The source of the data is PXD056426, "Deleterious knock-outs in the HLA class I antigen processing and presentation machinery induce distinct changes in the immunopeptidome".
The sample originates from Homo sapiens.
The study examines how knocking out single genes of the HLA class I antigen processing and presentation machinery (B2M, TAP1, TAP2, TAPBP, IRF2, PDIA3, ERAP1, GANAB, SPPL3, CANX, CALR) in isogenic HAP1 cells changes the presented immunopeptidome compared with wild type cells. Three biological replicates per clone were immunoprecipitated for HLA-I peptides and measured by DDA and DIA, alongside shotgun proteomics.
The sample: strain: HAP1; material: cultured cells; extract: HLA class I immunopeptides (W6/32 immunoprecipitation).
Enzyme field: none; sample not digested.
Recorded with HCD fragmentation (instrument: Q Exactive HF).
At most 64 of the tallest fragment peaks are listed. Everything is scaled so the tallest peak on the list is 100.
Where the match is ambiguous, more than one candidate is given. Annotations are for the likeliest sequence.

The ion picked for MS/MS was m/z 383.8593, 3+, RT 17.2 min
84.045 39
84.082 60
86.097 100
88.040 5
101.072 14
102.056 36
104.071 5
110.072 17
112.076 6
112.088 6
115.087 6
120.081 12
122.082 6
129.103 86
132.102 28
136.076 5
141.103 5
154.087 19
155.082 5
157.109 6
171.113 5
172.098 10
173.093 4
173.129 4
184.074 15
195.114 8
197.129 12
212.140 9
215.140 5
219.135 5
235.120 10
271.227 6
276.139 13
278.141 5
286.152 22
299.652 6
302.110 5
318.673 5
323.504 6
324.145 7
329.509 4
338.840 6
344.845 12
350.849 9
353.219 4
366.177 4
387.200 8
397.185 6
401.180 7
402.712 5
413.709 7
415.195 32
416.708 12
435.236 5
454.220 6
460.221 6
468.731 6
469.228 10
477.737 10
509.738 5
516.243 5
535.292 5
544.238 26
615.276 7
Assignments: imm L/I (86.097); imm K-NH3 (84.082); imm E-H2O (84.045); imm E (102.056); b3+ (415.195); y1+ (132.102); b4+ (544.238); b2+ (286.152); imm Q (101.072); a3+ (387.200); b5+ (615.276); imm R-NH3 (112.088); b3-H2O+ (397.185); b8++ (509.738); a4+ (516.243); y4+ (535.292)
Potential peptides: {"REEEAM[Oxidation]KQI": "99%"}
Modifications: oxidation on M6
Formula: C46H80N14O18S
Intensity explained: 48%
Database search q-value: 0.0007
Organism: Homo sapiens
Neutral mass: 1148.556 Da
Stretches of unproven order: R1-E2, M6-Q8